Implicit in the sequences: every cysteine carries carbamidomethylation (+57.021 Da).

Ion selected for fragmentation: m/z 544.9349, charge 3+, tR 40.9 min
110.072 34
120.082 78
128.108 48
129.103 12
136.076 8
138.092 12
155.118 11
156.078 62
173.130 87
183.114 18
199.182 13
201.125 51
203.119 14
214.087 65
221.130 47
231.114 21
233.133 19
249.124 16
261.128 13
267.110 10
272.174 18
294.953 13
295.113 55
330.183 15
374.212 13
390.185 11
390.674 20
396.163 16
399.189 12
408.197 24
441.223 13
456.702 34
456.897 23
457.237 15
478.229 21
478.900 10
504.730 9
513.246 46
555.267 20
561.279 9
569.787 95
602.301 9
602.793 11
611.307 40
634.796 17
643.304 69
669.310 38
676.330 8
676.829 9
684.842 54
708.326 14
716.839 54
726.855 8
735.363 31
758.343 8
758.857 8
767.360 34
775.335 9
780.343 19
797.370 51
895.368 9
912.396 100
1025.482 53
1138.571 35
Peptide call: VTFM[Oxidation]LLDQNNREH
Confidence in the match: secure, 99%
Modifications: oxidation on M4; Matched intensity: 82%; Source protein: TNF receptor-associated factor 1 (TRAF1, Q13077); Protein's organism: Homo sapiens
Matched peaks:
110.072 34 <imm(H)>
120.082 78 <imm(F)>
128.108 48 <unassigned>
129.103 12 <unassigned>
136.076 8 <unassigned>
138.092 12 <unassigned>
155.118 11 <unassigned>
156.078 62 <y1>
173.130 87 <a2>
183.114 18 <b2-H2O>
199.182 13 <unassigned>
201.125 51 <b2>
203.119 14 <unassigned>
214.087 65 <unassigned>
221.130 47 <internal TF-CO>
231.114 21 <internal TF-H2O>
233.133 19 <internal M[Oxidation]L-CO>
249.124 16 <internal TF>
261.128 13 <internal M[Oxidation]L>
267.110 10 <y2-H2O>
272.174 18 <unassigned>
294.953 13 <unassigned>
295.113 55 <internal FM[Oxidation]>
330.183 15 <b3-H2O>
374.212 13 <internal M[Oxidation]LL>
390.185 11 <y6-H2O++>
390.674 20 <y6-NH3++>
396.163 16 <internal TFM[Oxidation]>
399.189 12 <y6++>
408.197 24 <internal FM[Oxidation]L>
441.223 13 <y3>
456.702 34 <y7++>
456.897 23 <unassigned>
457.237 15 <unassigned>
478.229 21 <y11+++>
478.900 10 <unassigned>
504.730 9 <y8-NH3++>
513.246 46 <y8++>
555.267 20 <y4>
561.279 9 <y9-NH3++>
569.787 95 <y9++>
602.301 9 <unassigned>
602.793 11 <unassigned>
611.307 40 <y10-CH4SO++>
634.796 17 <y10-NH3++>
643.304 69 <y10++>
669.310 38 <y5>
676.330 8 <unassigned>
676.829 9 <unassigned>
684.842 54 <y11-CH4SO++>
708.326 14 <y11-NH3++>
716.839 54 <y11++>
726.855 8 <unassigned>
735.363 31 <y12-CH4SO++>
758.343 8 <unassigned>
758.857 8 <y12-NH3++>
767.360 34 <y12++>
775.335 9 <unassigned>
780.343 19 <y6-NH3>
797.370 51 <y6>
895.368 9 <y7-NH3>
912.396 100 <y7>
1025.482 53 <y8>
1138.571 35 <y9>

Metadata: The sample was taken from Homo sapiens. MS/MS fragmentation: HCD.